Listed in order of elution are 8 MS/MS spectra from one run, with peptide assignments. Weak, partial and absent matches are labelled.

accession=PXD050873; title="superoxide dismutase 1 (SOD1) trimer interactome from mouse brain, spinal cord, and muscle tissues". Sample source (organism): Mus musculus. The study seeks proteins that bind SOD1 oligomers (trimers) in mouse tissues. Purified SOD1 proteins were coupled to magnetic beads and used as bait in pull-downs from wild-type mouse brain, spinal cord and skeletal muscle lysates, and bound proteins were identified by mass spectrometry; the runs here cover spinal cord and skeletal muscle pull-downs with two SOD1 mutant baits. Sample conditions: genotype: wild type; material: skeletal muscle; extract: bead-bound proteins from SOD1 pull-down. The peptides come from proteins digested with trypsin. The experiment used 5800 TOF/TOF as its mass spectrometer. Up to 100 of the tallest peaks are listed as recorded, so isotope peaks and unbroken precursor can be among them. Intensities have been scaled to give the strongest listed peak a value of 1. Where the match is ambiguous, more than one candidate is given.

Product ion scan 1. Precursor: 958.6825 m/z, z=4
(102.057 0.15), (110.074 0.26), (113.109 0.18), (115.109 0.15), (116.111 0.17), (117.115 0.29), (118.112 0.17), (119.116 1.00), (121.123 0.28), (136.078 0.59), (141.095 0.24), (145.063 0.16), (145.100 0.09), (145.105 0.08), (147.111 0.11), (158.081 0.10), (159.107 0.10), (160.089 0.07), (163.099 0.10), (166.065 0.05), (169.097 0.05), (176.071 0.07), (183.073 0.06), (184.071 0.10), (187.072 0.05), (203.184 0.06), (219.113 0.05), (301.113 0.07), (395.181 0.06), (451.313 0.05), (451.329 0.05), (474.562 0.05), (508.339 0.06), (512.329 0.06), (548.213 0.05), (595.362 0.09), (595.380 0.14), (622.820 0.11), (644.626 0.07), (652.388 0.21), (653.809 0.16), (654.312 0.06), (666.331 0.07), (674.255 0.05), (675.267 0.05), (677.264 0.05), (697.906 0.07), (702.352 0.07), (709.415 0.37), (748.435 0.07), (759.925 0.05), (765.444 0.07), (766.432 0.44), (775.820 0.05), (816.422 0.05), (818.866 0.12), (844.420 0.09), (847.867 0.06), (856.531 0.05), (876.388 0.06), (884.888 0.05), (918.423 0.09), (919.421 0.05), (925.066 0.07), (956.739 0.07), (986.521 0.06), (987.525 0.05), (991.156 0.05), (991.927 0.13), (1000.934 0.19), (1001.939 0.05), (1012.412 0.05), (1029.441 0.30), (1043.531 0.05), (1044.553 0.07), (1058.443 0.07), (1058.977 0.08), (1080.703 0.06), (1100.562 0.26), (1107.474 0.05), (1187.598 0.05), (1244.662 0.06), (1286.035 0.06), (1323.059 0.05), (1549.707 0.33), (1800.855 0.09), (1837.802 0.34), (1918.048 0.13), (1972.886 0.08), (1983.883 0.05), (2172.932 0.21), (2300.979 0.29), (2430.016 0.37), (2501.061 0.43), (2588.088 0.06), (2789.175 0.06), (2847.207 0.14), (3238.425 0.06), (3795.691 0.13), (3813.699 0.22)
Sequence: [iTRAQ8plex]-GGSGGSHGGGSGFGGESGGSYGGGEEASGSGGGYGGGSGK[iTRAQ8plex]
Conf.: near certain, 99%
Competing matches: nothing close
Bond coverage: 21 of 39
Protein's organism: Homo sapiens
Peaks accounted for: y1 = 451.313; y2 = 508.339; y3 = 595.380; y4 = 652.388; y5 = 709.415; y6 = 766.432; y8 = 986.521; y9 = 1043.531; y10 = 1100.562; y11 = 1187.598; y12 2+ = 622.820; y13 2+ = 666.331; b7 = 844.420; b13 2+ = 653.809; b16 = 1549.707; b17 2+ = 818.866; b20 = 1837.802; b21 2+ = 1000.934; b22 2+ = 1029.441; b25 = 2300.979; b26 = 2430.016; b27 = 2501.061; b28 = 2588.088; b29 2+ = 1323.059; b31 = 2789.175; y6-H2O = 748.435; b21-H2O 2+ = 991.927; a7 = 816.422; internal-GS = 145.063; internal-GE = 187.072; internal-GGGE = 301.113; immonium E = 102.057; immonium H = 110.074; immonium Y = 136.078; tag reporter = 113.109; tag reporter = 115.109; tag reporter = 116.111; tag reporter = 117.115; tag reporter = 118.112; tag reporter = 119.116; tag reporter = 121.123; b13 2+ 13C = 654.312; y8 13C = 987.525

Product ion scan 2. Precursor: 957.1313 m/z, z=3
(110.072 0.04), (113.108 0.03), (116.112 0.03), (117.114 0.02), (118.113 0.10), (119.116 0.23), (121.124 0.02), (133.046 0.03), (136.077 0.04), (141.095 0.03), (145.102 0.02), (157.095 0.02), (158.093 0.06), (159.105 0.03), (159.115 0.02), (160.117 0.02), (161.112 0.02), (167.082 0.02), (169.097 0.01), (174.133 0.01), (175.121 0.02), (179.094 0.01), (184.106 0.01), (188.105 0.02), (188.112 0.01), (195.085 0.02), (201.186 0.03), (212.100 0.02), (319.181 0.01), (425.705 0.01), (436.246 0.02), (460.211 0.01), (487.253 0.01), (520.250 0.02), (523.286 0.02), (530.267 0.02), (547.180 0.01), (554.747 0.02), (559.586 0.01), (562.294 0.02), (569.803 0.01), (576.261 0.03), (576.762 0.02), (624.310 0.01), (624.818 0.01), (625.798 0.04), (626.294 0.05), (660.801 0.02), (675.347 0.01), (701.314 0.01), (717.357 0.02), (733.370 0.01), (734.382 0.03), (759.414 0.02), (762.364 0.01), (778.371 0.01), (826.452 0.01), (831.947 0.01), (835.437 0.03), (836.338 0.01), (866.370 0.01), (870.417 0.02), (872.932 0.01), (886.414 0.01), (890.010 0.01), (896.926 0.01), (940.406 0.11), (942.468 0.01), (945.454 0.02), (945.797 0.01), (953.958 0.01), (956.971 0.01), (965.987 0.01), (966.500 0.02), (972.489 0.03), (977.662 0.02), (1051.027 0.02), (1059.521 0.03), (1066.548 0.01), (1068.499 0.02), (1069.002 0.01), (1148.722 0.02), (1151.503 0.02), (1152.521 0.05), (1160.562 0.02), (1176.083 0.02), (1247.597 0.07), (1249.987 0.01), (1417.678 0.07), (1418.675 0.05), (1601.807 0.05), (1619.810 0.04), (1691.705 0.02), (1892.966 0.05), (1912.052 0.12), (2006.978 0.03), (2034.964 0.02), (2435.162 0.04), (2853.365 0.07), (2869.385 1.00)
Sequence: [iTRAQ8plex]-MSGEC[Carbamidomethyl]APNVSVSVSTSHTTISGGGSR
Conf.: near certain, 99%
Competing matches: nothing close
Bond coverage: 14 of 25
Protein's organism: Homo sapiens
Peaks accounted for: y1 = 175.121; y6 = 520.250; y8 = 734.382; y9 = 835.437; y10 = 972.489; y11 = 1059.521; y11 2+ = 530.267; y12 = 1160.562; y13 = 1247.597; y13 2+ = 624.310; y15 2+ = 717.357; y17 = 1619.810; b1 = 436.246; b2 = 523.286; b6 = 940.406; b8 = 1151.503; b17 = 2034.964; b18 2+ = 1068.499; y1-NH3 = 158.093; y17-H2O = 1601.807; b3-H2O = 562.294; a17 = 2006.978; parent = 2869.385; immonium H = 110.072; tag reporter = 113.108; tag reporter = 116.112; tag reporter = 117.114; tag reporter = 118.113; tag reporter = 119.116; b18 2+ 13C = 1069.002

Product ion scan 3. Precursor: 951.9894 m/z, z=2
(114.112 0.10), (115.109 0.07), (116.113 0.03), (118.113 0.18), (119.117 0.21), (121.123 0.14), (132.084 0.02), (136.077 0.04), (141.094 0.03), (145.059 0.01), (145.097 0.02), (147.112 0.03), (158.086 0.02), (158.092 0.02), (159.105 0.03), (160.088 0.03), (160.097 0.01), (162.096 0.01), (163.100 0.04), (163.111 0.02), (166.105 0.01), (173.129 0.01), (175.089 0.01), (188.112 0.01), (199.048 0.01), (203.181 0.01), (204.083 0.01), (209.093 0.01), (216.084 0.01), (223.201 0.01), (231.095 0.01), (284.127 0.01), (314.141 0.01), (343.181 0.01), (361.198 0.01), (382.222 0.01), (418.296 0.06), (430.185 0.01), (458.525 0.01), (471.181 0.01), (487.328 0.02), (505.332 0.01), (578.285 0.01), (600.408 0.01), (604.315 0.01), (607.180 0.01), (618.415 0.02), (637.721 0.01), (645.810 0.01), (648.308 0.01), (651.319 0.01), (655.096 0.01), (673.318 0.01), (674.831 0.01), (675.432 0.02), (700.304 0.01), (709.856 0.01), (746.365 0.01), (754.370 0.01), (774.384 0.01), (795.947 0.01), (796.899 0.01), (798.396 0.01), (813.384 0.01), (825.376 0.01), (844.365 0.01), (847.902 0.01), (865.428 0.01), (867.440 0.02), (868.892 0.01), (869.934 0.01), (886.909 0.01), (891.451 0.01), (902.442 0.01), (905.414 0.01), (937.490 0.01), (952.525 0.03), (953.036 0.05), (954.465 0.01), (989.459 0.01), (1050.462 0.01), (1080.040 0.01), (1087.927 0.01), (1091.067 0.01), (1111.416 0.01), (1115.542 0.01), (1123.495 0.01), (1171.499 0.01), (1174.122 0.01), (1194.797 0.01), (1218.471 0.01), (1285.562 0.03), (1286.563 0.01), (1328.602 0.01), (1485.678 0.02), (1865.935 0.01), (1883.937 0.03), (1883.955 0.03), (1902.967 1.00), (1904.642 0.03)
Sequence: [iTRAQ8plex]-ISIGGGSC[Carbamidomethyl]AISGGYGSR
Conf.: very likely, 90%
Competing matches: nothing close
Bond coverage: 6 of 16
Peaks accounted for: y9 = 867.440; y12 = 1171.499; y14 = 1285.562; y16 = 1485.678; b1 = 418.296; b2 = 505.332; b3 = 618.415; b4 = 675.432; y1-NH3 = 158.092; b2-H2O = 487.328; b3-H2O = 600.408; parent = 1902.967; immonium Y = 136.077; tag reporter = 114.112; tag reporter = 115.109; tag reporter = 116.113; tag reporter = 118.113; tag reporter = 119.117; tag reporter = 121.123; y14 13C = 1286.563

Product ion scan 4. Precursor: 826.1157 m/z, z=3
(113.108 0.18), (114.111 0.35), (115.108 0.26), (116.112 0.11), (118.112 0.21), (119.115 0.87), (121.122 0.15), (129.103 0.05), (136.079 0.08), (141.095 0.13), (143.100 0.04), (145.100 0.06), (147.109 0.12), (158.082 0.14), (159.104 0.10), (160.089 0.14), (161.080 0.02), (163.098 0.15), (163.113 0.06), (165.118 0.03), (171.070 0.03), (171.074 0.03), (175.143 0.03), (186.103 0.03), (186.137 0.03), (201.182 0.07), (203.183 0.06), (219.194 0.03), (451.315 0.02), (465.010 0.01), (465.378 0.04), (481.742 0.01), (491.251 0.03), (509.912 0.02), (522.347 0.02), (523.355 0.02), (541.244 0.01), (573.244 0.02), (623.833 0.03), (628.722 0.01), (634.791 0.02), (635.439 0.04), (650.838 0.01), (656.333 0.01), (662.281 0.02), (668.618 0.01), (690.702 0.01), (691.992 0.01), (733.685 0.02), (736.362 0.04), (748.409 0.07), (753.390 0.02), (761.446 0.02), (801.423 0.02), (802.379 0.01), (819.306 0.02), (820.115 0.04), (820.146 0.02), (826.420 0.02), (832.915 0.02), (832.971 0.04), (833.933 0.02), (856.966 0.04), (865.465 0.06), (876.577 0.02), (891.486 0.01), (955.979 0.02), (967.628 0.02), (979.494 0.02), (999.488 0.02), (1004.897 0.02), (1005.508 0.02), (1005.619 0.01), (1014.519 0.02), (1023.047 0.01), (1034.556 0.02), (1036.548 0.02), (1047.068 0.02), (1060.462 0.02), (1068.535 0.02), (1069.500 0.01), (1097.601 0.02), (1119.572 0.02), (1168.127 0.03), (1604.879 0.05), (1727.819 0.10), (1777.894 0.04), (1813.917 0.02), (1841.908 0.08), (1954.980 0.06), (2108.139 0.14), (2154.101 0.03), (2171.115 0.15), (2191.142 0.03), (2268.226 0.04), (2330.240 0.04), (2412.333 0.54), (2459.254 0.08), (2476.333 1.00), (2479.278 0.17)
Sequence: [iTRAQ8plex]-TLNDM[Oxidation]RQEYEQLIAK[iTRAQ8plex]
Conf.: very likely, 90%
Competing matches: nothing close
Bond coverage: 7 of 14
Protein's organism: Homo sapiens
Peaks accounted for: y1 = 451.315; y2 = 522.347; y3 = 635.439; y5 = 876.577; y6 = 1005.619; y13 2+ = 979.494; b4 = 748.409; b9 2+ = 736.362; b12 = 1841.908; b13 = 1954.980; b12-CH4SO = 1777.894; parent-H2O 3+ = 820.115; parent = 2476.333; tag reporter = 113.108; tag reporter = 114.111; tag reporter = 115.108; tag reporter = 116.112; tag reporter = 118.112; tag reporter = 119.115; tag reporter = 121.122

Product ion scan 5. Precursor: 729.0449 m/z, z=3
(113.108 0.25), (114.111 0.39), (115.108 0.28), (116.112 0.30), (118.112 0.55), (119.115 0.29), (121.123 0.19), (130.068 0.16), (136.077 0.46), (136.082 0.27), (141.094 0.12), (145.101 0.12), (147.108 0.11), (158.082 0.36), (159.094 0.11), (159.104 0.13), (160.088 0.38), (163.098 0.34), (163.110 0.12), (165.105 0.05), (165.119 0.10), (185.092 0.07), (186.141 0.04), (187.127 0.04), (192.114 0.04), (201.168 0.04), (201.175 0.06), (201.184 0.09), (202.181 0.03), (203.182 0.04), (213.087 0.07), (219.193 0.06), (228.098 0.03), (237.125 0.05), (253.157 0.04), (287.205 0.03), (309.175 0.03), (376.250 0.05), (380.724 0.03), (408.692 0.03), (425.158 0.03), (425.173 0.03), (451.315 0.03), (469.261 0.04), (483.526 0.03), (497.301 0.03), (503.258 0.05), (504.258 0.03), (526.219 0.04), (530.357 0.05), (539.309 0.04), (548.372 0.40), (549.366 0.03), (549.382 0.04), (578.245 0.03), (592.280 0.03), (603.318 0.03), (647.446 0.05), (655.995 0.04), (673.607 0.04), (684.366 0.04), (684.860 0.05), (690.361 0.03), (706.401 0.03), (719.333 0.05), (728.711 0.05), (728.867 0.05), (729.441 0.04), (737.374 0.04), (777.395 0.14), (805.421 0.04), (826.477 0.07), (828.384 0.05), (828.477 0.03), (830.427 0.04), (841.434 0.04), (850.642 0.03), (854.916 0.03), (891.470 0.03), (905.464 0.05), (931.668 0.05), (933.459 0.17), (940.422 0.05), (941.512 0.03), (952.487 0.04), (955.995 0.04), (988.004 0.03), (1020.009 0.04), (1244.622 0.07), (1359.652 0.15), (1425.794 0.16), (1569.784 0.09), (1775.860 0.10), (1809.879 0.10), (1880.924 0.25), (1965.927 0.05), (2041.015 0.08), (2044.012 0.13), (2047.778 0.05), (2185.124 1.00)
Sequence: [iTRAQ8plex]-AYTGREFDDLPLAEQR
Conf.: very likely, 90%
Competing matches: nothing close
Bond coverage: 6 of 15
Protein's organism: Mus musculus
Peaks accounted for: y4 = 503.258; y7 = 826.477; y8 = 941.512; y15 = 1809.879; b1 = 376.250; b2 = 539.309; b8 = 1244.622; b9 = 1359.652; b11 = 1569.784; b14-NH3 2+ = 933.459; parent = 2185.124; immonium Y = 136.077; tag reporter = 113.108; tag reporter = 114.111; tag reporter = 115.108; tag reporter = 116.112; tag reporter = 118.112; tag reporter = 119.115; tag reporter = 121.123; y4 13C = 504.258

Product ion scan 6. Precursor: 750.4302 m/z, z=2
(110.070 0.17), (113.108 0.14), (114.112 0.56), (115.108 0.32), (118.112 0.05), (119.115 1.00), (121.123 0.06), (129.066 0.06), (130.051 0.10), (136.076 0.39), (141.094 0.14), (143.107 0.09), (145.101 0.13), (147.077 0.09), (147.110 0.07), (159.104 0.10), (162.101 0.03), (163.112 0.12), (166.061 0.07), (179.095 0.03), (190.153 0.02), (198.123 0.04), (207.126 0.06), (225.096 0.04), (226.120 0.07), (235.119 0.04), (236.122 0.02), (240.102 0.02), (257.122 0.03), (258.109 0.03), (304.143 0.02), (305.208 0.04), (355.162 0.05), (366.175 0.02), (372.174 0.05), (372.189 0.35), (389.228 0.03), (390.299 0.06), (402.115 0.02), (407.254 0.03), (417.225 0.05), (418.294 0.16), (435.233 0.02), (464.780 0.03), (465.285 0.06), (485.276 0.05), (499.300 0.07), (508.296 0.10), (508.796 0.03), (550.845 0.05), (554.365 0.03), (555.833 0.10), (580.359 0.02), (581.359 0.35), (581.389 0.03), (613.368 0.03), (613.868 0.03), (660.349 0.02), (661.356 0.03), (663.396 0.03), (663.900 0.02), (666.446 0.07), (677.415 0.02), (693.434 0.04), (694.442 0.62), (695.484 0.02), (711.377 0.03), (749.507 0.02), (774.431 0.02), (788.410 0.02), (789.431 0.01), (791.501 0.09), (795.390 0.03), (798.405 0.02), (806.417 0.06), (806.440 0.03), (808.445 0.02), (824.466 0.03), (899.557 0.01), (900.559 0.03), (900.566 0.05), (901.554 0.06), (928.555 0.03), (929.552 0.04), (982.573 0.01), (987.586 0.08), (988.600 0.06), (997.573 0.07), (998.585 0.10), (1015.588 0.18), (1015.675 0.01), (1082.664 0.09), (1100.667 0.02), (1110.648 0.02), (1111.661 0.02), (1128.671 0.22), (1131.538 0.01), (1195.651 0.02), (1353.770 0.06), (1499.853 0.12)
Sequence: [iTRAQ8plex]-IYLPHSLPQQ
Conf.: near certain, 99%
Competing matches: nothing close
Bond coverage: 9 of 9
Peaks accounted for: y1 = 147.077; y3 = 372.189; y4 = 485.276; y7 = 806.417; b1 = 418.294; b2 = 581.359; b3 = 694.442; b4 = 791.501; b5 = 928.555; b5 2+ = 464.780; b6 = 1015.588; b6 2+ = 508.296; b7 = 1128.671; b8 2+ = 613.368; b9 = 1353.770; y1-H2O = 129.066; y1-NH3 = 130.051; y2-H2O = 257.122; y2-NH3 = 258.109; y3-NH3 = 355.162; y7-H2O = 788.410; b6-H2O = 997.573; b6-H2O 2+ = 499.300; b7-H2O = 1110.648; b7-H2O 2+ = 555.833; a1 = 390.299; a3 = 666.446; a5 = 900.559; a6 = 987.586; parent = 1499.853; internal-PQ-CO = 198.123; internal-PH-CO = 207.126; internal-HS = 225.096; internal-PQ = 226.120; internal-PH = 235.119; internal-LPHS = 435.233; internal-PHSLPQ = 660.349; immonium H = 110.070; immonium Y = 136.076; tag reporter = 113.108; tag reporter = 114.112; tag reporter = 115.108; tag reporter = 118.112; tag reporter = 119.115; tag reporter = 121.123; b6 2+ 13C = 508.796; b8 2+ 13C = 613.868

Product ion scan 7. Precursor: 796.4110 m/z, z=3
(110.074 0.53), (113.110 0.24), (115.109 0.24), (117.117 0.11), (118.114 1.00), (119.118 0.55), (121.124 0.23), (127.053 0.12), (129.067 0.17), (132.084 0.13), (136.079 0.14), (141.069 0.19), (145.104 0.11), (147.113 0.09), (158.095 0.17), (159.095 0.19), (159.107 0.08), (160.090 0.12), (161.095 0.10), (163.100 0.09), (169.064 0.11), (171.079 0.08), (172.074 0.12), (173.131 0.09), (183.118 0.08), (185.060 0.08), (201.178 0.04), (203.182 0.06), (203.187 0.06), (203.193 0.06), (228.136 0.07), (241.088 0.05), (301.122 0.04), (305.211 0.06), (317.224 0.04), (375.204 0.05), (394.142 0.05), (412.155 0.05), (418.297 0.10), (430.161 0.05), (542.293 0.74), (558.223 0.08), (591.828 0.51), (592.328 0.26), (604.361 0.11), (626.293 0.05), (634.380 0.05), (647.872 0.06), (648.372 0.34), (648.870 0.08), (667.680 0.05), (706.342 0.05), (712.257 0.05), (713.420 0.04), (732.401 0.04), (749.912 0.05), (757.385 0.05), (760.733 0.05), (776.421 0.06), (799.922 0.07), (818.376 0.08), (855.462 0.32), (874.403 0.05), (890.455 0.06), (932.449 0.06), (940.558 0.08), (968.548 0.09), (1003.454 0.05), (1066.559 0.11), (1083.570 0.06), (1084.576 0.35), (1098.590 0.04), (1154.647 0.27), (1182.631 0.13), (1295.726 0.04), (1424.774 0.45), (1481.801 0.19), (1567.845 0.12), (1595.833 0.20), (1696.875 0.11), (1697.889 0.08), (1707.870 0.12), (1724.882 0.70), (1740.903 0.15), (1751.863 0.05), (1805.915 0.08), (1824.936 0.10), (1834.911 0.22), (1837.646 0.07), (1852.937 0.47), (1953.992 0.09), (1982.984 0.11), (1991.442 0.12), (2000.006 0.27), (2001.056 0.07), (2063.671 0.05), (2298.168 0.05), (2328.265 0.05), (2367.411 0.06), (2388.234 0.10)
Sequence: [iTRAQ8plex]-EENQRMIVC[Carbamidomethyl]NQVMK[iTRAQ8plex]
Conf.: likely, 70%
Competing matches: nothing close
Peaks accounted for: y6 = 1083.570; y6 2+ = 542.293; y7 = 1182.631; y7 2+ = 591.828; y8 = 1295.726; y8 2+ = 648.372; y12 = 1824.936; y13 = 1953.992; b12 = 1805.915; y6-NH3 = 1066.559; tag reporter = 113.110; tag reporter = 115.109; tag reporter = 117.117; tag reporter = 118.114; tag reporter = 119.118; y7 2+ 13C = 592.328; y8 2+ 13C = 648.870

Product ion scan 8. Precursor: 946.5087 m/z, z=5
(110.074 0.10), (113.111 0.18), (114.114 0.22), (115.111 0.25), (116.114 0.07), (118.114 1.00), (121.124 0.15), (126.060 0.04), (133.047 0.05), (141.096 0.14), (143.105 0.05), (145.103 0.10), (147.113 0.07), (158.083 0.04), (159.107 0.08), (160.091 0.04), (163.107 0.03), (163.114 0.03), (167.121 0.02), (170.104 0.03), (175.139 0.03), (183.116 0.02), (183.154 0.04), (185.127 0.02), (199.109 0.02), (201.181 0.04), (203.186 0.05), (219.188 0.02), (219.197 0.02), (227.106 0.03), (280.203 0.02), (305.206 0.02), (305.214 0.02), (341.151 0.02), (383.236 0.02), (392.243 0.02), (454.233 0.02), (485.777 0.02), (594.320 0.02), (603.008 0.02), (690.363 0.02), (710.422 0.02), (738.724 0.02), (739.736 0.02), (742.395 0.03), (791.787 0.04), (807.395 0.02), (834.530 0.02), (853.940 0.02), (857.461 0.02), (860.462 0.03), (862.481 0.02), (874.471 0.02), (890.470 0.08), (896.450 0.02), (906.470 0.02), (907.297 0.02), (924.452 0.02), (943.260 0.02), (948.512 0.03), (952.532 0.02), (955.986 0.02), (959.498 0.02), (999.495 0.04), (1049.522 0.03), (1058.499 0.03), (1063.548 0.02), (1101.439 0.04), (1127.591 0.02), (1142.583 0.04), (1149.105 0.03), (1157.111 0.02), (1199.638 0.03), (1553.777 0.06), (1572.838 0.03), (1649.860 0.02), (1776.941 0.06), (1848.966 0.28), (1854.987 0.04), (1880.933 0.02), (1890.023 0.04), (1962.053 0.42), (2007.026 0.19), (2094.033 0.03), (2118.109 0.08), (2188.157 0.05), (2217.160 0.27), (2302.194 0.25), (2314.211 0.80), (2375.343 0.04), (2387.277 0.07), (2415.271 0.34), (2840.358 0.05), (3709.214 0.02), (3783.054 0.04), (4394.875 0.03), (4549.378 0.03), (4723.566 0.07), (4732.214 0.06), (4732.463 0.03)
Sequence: [iTRAQ8plex]-SHC[Carbamidomethyl]IAEVEK[iTRAQ8plex]DAIPENLPPLTADFAEDK[iTRAQ8plex]DVC[Carbamidomethyl]K[iTRAQ8plex]
Conf.: very likely, 90%
Competing matches: nothing close
Bond coverage: 11 of 30
Protein's organism: Bos taurus
Peaks accounted for: y3 = 710.422; y8 = 1572.838; y9 2+ = 860.462; y12 = 2007.026; y14 = 2217.160; y14 3+ = 739.736; y15 = 2314.211; b1 = 392.243; b11 = 1848.966; b12 = 1962.053; b14 = 2188.157; b15 = 2302.194; b16 = 2415.271; y2-NH3 = 594.320; y7-H2O 2+ = 742.395; y15-NH3 2+ = 1149.105; y25-H2O 2+ = 1854.987; b15-H2O 2+ = 1142.583; b16-NH3 2+ = 1199.638; a16 = 2387.277; internal-IA = 185.127; immonium H = 110.074; whole tag = 305.214; tag reporter = 113.111; tag reporter = 114.114; tag reporter = 115.111; tag reporter = 116.114; tag reporter = 118.114